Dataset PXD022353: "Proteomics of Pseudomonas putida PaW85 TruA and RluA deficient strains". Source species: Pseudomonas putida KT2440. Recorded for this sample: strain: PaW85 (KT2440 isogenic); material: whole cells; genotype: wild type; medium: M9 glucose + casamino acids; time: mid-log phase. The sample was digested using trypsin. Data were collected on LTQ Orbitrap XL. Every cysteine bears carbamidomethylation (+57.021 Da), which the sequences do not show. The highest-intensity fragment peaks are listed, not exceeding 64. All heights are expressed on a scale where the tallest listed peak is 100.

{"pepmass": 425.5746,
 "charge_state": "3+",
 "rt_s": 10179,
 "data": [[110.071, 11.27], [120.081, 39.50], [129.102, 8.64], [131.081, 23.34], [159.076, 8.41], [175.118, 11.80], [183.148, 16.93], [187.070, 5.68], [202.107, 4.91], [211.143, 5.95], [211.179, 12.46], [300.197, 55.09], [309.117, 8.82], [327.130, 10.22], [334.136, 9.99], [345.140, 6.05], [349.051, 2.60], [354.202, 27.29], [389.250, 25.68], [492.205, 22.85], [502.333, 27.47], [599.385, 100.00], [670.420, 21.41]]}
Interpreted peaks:
175.118: y1 +R
389.250: y3 +TL
502.333: y4 +L
599.385: y5 +P
300.197: y5 2+
670.420: y6 +A
159.076: b2 +SA
345.140: b4 +GE
492.205: b5 +F
327.130: b4-H2O
131.081: a2
183.148: int. PL-CO
187.070: int. GE
211.143: int. PL
334.136: int. GEF
120.081: imm. F
Putative peptide: SAGEFIAPLTLR [0.99]
Mass error: -0.8 ppm
Explained intensity: 84%
Cleavages seen: 8 of 11
Precursor neutral mass: 1273.702 Da